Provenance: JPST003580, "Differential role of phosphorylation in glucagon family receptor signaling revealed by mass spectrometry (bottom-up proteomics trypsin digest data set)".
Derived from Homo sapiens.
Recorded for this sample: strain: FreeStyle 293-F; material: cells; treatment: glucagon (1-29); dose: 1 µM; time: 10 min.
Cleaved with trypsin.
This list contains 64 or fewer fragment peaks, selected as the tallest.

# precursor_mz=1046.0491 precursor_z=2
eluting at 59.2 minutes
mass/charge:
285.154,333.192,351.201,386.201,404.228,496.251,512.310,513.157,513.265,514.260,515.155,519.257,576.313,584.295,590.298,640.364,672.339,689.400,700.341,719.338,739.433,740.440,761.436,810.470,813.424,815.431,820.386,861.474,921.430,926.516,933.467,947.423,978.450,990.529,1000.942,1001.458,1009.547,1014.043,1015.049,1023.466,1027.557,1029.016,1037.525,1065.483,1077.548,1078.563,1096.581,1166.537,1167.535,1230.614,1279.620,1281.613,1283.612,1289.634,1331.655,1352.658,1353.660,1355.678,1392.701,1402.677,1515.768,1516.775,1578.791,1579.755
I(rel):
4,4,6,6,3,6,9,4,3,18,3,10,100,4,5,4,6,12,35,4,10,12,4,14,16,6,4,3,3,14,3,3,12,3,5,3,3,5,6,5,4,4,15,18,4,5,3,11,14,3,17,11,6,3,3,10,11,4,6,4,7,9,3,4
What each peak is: nothing assigned
Sequence: unidentified
Neutral mass: 2090.084 Da